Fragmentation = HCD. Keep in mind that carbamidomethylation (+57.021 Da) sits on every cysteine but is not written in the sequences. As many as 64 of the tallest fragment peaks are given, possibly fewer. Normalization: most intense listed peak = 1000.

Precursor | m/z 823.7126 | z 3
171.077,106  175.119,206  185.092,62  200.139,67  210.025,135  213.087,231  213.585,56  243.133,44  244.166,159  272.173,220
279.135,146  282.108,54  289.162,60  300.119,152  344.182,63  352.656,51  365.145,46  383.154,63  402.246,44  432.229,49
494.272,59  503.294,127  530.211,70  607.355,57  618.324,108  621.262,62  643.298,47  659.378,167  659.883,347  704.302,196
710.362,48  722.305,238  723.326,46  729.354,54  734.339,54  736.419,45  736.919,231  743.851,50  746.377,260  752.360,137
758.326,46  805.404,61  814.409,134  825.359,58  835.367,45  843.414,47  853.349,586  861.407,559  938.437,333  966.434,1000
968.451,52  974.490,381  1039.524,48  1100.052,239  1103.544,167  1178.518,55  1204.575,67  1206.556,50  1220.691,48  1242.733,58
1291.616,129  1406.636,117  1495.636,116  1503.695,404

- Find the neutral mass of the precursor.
  A neutral mass of 2468.116 Da follows from (m/z − 1.00728) × 3.

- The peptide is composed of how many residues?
  It has 21 residues.

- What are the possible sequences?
  - RN(deam)DYATMLPDSTEIDQDTINR 99%

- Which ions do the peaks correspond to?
  m/z 966.434: b8
m/z 853.349: b7
m/z 861.407: y7
m/z 1503.695: y13
m/z 974.490: y8
m/z 938.437: a8
m/z 746.377: y6
m/z 722.305: b6
m/z 213.087: PD internal
m/z 175.119: y1
m/z 704.302: b6-H2O
m/z 1103.544: y9
m/z 300.119: PDS internal
m/z 1291.616: y11
m/z 503.294: y4
m/z 1406.636: y12
m/z 1495.636: b13
m/z 618.324: y5
m/z 530.211: PDSTE internal
m/z 1204.575: y10
m/z 344.182: TEI internal
m/z 185.092: PD-CO internal
m/z 621.262: b5
m/z 289.162: y2
m/z 825.359: a7
m/z 1178.518: b10
m/z 282.108: PDS-H2O internal
m/z 729.354: y6-NH3
m/z 352.656: b6-H2O++
m/z 402.246: y3
m/z 243.133: EI internal

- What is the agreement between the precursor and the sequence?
  theoretical_mz=823.7115; error=+1.4 ppm.